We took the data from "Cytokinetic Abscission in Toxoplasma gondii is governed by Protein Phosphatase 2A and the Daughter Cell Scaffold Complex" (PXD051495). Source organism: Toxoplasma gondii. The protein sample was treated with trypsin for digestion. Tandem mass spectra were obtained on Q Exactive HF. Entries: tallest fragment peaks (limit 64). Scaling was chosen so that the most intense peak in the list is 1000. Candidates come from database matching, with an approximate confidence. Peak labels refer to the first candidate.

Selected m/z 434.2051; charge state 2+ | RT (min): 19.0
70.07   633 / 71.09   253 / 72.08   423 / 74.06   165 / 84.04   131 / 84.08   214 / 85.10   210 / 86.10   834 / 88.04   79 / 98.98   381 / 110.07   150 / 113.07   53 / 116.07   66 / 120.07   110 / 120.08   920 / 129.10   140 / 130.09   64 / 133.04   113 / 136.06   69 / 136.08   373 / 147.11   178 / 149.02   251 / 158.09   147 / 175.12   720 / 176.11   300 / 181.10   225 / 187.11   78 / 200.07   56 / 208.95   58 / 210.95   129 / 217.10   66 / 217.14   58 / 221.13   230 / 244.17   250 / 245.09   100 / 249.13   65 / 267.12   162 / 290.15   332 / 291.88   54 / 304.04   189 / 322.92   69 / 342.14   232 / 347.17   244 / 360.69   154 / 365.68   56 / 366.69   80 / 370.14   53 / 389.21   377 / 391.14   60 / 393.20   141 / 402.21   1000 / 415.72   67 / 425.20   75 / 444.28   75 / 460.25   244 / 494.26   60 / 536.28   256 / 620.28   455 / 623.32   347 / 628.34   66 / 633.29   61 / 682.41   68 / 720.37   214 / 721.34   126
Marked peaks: [(70.07, "imm P"), (72.08, "imm V"), (88.04, "imm D"), (120.08, "imm F"), (158.09, "y1-NH3"), (175.12, "y1"), (181.10, "b2-CH4SO"), (217.10, "a2"), (245.09, "b2"), (290.15, "y2"), (360.69, "y6++"), (389.21, "y3"), (402.21, "precursor-CH4SO++"), (425.20, "precursor-H2O++"), (536.28, "y4"), (623.32, "y5"), (720.37, "y6")]
Top hit: M(+15.99)PSFVDR (0.99)
Formula: C37H58N10O12S; Theoretical neutral mass: 866.3956 Da; Precursor error: +0.0 ppm; Explained intensity: 45%; Bond coverage: 6 of 6; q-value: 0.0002; From protein: Thioredoxin, putative (TGME49_209950, A0A125YN61); Residues: 402-408; Taxon: Toxoplasma gondii